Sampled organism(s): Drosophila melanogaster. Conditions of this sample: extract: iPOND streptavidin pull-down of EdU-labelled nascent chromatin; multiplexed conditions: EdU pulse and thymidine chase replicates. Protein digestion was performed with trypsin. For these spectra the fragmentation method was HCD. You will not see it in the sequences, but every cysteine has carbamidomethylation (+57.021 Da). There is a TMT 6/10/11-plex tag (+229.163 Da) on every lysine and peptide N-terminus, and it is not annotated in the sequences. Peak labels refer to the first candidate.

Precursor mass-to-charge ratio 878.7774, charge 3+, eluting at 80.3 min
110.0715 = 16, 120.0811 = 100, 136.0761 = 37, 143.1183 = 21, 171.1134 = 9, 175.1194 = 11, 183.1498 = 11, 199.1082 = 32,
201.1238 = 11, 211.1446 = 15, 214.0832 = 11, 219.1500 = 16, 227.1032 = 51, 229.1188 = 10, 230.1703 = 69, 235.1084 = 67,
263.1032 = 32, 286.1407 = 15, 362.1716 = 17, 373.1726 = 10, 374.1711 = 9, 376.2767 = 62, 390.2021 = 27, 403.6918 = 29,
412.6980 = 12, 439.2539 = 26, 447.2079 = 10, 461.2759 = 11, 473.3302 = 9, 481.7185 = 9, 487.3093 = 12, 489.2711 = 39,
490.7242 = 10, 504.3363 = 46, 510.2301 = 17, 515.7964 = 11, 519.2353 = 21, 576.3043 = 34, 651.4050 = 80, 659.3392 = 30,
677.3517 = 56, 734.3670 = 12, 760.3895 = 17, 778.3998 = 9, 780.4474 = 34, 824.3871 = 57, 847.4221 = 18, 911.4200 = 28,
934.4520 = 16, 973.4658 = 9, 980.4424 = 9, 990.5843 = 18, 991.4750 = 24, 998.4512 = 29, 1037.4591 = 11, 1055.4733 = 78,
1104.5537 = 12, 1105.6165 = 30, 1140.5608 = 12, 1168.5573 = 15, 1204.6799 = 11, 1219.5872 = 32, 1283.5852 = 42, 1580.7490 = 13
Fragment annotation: 376.2767 y1; 504.3363 y2; 651.4050 y3; 780.4474 y4; 439.2539 y5²⁺; 990.5843 y6; 1105.6165 y7; 1204.6799 y8; 390.2021 b1; 489.2711 b2; 576.3043 b3; 677.3517 b4; 824.3871 b5; 911.4200 b6; 998.4512 b7; 1055.4733 b8; 1168.5573 b9; 1283.5852 b10; 487.3093 y2-NH3; 659.3392 b4-H2O; 760.3895 b5-CH4SO; 847.4221 b6-CH4SO; 934.4520 b7-CH4SO; 980.4424 b7-H2O; 991.4750 b8-CH4SO; 1037.4591 b8-H2O; 1104.5537 b9-CH4SO; 1219.5872 b10-CH4SO; 1580.7490 b13-CH4SO; 461.2759 a2; 1140.5608 a9; 143.1183 internal GI-CO; 171.1134 internal GI; 183.1498 internal IP-CO; 199.1082 internal PE-CO; 201.1238 internal ID-CO; 211.1446 internal IP; 227.1032 internal PE; 229.1188 internal ID; 235.1084 internal DF-CO; 263.1032 internal DF; 286.1407 internal GID; 362.1716 internal DFV; 373.1726 internal SGID; 374.1711 internal PEF; 120.0811 F immonium; 230.1703 cleaved tag
Best candidate: CVSTM(ox)SSGIDFVDIPEFQK (confident)
Modifications: oxidation on M5
Chemical formula: C110[13C]8H186N24[15N]2O37S2
Calculated mass: 2633.3123 Da
Mass error: -0.7 ppm
Intensity explained: 85%
Bonds covered: 18 of 18
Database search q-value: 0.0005
Protein match: Glyoxylate reductase/hydroxypyruvate reductase (CCG31673, Q9VII9)
Protein positions: 77-95
Organism: Drosophila melanogaster
Precursor neutral mass: 2633.310 Da